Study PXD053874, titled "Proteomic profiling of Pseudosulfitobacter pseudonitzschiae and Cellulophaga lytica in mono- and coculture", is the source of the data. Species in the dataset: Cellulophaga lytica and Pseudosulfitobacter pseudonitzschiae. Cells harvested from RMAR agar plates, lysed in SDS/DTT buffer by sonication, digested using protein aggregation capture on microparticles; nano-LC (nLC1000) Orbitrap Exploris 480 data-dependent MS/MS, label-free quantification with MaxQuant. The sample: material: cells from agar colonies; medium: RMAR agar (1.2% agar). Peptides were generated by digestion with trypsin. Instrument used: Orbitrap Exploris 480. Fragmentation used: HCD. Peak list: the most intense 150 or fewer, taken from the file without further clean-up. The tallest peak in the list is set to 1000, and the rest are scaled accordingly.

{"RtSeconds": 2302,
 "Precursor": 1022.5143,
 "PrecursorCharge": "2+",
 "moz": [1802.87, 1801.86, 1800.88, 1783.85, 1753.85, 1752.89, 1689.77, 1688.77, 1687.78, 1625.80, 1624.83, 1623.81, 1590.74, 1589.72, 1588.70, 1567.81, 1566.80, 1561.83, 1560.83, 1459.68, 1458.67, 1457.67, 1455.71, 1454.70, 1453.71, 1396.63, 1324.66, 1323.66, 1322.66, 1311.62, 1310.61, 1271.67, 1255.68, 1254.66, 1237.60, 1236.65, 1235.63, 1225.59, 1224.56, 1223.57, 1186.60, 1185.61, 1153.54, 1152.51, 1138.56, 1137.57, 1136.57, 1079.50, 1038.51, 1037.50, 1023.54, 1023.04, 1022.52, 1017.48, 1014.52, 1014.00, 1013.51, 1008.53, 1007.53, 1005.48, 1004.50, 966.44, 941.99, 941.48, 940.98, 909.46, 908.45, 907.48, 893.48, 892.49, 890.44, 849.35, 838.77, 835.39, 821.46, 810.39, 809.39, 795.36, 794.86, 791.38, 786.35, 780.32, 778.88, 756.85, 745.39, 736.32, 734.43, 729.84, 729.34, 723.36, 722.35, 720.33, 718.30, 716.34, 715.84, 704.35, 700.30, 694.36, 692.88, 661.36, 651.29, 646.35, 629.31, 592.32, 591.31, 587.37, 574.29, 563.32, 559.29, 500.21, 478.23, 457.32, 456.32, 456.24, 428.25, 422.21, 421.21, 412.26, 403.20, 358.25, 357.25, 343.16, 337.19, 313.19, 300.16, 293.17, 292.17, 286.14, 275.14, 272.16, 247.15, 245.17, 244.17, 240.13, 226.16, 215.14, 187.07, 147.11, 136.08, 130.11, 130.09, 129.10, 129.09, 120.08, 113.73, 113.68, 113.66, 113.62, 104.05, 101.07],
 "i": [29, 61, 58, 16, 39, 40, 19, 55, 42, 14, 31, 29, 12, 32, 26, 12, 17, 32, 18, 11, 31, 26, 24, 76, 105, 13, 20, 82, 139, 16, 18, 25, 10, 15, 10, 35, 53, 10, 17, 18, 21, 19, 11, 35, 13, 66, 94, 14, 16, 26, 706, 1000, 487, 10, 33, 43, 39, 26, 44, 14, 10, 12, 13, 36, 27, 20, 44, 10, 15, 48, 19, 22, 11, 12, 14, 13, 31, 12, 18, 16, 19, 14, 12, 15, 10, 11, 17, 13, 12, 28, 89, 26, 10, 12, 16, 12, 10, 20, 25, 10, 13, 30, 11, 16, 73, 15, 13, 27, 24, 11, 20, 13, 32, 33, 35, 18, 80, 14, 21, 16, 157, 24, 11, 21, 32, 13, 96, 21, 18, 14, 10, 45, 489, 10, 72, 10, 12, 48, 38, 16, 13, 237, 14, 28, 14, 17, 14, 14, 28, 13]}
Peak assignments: 147.11 = y1+ | 244.17 = y2+ | 357.25 = y3+ | 456.32 = y4+ | 587.37 = y5+ | 734.43 = y6+ | 821.46 = y7+ | 892.49 = y8+ | 1007.53 = y9+ | 1136.57 = y10+ | 1235.63 = y11+ | 1322.66 = y12+ | 1453.71 = y13+ | 1566.80 = y14+ | 1623.81 = y15+ | 940.98 = y17++ | 292.17 = b2+ | 421.21 = b3+ | 478.23 = b4+ | 591.31 = b5+ | 722.35 = b6+ | 809.39 = b7+ | 908.45 = b8+ | 1037.50 = b9+ | 1152.51 = b10+ | 1223.57 = b11+ | 1310.61 = b12+ | 1457.67 = b13+ | 729.34 = b13++ | 1588.70 = b14+ | 794.86 = b14++ | 1687.78 = b15+ | 1800.88 = b16+ | 129.10 = y1-H2O+ | 130.09 = y1-NH3+ | 226.16 = y2-H2O+ | 275.14 = b2-NH3+ | 403.20 = b3-H2O+ | 574.29 = b5-NH3+ | 704.35 = b6-H2O+ | 791.38 = b7-H2O+ | 890.44 = b8-H2O+ | 720.33 = b13-H2O++ | 786.35 = b14-NH3++ | 835.39 = b15-H2O++ | 1783.85 = b16-NH3+ | 563.32 = a5+ | 694.36 = a6+ | 1013.51 = precursor-H2O++ | 187.07 = EG internal | 300.16 = EGL internal | 428.25 = KEGL internal | 104.05 = imm(M) | 120.08 = imm(F) | 136.08 = imm(Y) | 130.11 = y1-H2O+ 13C | 245.17 = y2+ 13C | 293.17 = b2+ 13C | 358.25 = y3+ 13C | 422.21 = b3+ 13C | 457.32 = y4+ 13C | 592.32 = b5+ 13C | 723.36 = b6+ 13C | 729.84 = b13++ 13C | 795.36 = b14++ 13C | 810.39 = b7+ 13C | 909.46 = b8+ 13C | 941.48 = y17++ 13C | 941.99 = y17++ 13C2 | 1008.53 = y9+ 13C | 1137.57 = y10+ 13C | 1311.62 = b12+ 13C | 1323.66 = y12+ 13C | 1324.66 = y12+ 13C2 | 1454.70 = y13+ 13C | 1455.71 = y13+ 13C2 | 1458.67 = b13+ 13C | 1459.68 = b13+ 13C2 | 1567.81 = y14+ 13C | 1589.72 = b14+ 13C
Interpretation: YKEGLMSVEDASFMVLPK (99%)
Modified residues: none
Elemental formula: C92H146N20O28S2
Monoisotopic mass: 2043.0057 Da
Precursor error: +4.1 ppm
Matched intensity: 50%
Precursor neutral mass: 2043.014 Da
Order taken from the database: none